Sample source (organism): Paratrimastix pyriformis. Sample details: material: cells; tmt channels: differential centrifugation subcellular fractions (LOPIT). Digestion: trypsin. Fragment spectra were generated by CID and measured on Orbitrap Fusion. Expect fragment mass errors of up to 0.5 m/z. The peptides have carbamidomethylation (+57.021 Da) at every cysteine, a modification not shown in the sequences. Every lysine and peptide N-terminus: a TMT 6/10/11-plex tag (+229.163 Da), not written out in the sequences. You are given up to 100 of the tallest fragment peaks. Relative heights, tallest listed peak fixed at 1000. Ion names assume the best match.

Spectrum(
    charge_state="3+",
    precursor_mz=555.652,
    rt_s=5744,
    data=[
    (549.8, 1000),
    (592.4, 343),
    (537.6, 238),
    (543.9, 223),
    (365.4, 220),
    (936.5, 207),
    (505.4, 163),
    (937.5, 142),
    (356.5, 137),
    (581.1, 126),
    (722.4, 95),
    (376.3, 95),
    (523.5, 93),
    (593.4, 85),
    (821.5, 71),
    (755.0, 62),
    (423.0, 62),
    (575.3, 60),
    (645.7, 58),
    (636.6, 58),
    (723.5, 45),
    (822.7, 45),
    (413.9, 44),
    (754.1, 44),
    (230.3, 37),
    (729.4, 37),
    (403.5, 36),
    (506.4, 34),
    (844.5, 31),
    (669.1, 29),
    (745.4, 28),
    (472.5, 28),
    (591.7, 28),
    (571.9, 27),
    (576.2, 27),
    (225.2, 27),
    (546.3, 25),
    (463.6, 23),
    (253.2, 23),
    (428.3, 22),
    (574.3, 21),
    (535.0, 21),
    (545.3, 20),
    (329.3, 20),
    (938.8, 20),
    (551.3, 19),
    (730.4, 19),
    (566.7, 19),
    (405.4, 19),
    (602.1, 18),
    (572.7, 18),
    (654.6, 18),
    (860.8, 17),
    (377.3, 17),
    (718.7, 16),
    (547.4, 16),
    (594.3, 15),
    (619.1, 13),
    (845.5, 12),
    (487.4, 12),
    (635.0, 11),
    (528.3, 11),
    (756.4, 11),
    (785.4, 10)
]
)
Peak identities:
549.8  p-H2O^3
592.4  y3
537.6  b7^2
365.4  y4^2
936.5  b6
505.4  y2
937.5  b6 iso1
581.1  b8^2
722.4  b4
376.3  y1
593.4  y3 iso1
821.5  b5
723.5  b4 iso1
729.4  y4
506.4  y2 iso1
844.5  y5
253.2  y2^2
428.3  b2
574.3  y3-H2O
730.4  y4 iso1
377.3  y1 iso1
845.5  y5 iso1
Leading candidate: VVFFVDHSEK - secure, 99%
Formula: C73[13C]8H123N15[15N]2O20; Monoisotopic mass: 1663.9339 Da; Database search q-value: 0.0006; Protein match: Thioredoxin domain-containing protein (PAPYR_4644, A0ABQ8UM47); Species: Paratrimastix pyriformis; Observed mass: 1663.934 Da